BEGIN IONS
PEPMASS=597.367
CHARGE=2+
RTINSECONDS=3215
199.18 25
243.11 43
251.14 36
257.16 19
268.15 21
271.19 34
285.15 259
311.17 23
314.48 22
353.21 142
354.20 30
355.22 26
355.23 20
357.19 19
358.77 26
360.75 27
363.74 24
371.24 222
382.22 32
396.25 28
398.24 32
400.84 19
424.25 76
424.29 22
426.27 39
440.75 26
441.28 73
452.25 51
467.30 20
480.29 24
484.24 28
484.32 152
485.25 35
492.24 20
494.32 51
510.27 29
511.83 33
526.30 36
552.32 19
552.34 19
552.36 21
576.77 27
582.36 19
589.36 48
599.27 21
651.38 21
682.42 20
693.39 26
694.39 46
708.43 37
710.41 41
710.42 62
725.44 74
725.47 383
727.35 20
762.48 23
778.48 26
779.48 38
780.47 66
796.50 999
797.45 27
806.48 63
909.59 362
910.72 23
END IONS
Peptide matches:
1. GNLLAQILPVR (99%)
Molecular formula: C54H96N16O14
Intensity explained: 65%
Bonds covered: 6 of 10
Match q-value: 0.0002
Protein's organism: Caulobacter vibrioides
Neutral mass: 1192.719 Da
Cleavage: one end was not made by the enzyme
Stretches of unproven order: G1-N2, Q6-I7, P9-R11
Peak identities:
ion	m/z
a3	257.16
b3	285.15
internal QIL	355.23
y3	371.24
b4	398.24
internal LLAQ	426.27
b5-NH3	452.25
y4-NH3	467.30
y4	484.32
y9++	511.83
a7	682.42
b7-NH3	693.39
y6-NH3	708.43
b7	710.42
y6	725.47
y7-NH3	779.48
y7	796.50
b8-NH3	806.48
y8	909.59

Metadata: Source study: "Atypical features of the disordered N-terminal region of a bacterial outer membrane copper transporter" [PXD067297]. This sample is of Caulobacter vibrioides NA1000 origin. Sample conditions: strain: NA1000; medium: PYE. The protease used was trypsin. The instrument used was timsTOF Pro.